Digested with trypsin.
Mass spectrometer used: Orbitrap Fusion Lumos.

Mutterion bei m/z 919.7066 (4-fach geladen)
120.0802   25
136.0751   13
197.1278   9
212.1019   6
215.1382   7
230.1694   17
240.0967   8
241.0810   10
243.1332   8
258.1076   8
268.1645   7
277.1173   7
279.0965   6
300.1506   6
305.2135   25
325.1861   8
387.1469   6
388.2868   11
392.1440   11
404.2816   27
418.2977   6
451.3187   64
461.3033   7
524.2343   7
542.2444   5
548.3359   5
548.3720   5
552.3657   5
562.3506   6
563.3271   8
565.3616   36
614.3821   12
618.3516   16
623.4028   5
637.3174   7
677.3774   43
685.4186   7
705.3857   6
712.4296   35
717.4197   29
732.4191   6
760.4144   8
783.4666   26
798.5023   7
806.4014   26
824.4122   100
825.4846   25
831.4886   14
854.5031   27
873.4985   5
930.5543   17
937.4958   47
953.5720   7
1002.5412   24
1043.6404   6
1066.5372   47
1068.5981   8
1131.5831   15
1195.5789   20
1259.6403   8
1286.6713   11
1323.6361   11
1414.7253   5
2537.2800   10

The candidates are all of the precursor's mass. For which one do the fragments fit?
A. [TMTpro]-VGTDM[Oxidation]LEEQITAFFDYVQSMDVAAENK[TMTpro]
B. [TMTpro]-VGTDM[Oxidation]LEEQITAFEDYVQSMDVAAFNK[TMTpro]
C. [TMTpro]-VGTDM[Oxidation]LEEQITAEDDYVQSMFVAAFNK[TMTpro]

Chosen: B ([TMTpro]-VGTDM[Oxidation]LEEQITAFEDYVQSMDVAAFNK[TMTpro]).

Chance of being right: 0.99
Ions assigned: 120.0802 [immonium F], 136.0751 [immonium Y], 197.1278 [internal IT-18], 215.1382 [internal IT], 240.0967 [internal EQ-18], 243.1332 [internal LE], 258.1076 [internal EQ], 277.1173 [internal FE], 279.0965 [internal DY], 305.2135 [whole tag], 387.1469 [internal EEQ], 392.1440 [internal FED], 404.2816 [b1], 451.3187 [y1], 461.3033 [b2], 548.3359 [y2-17], 562.3506 [b3], 565.3616 [y2], 677.3774 [b4], 712.4296 [y3], 760.4144 [b5-64], 783.4666 [y4], 806.4014 [b5-18], 824.4122 [b5], 854.5031 [y5], 873.4985 [b6-64], 937.4958 [b6], 953.5720 [y6], 1002.5412 [b7-64], 1066.5372 [b7], 1068.5981 [y7], 1131.5831 [b8-64], 1195.5789 [b8], 1259.6403 [b9-64], 1286.6713 [y9], 1323.6361 [b9], 1414.7253 [y10]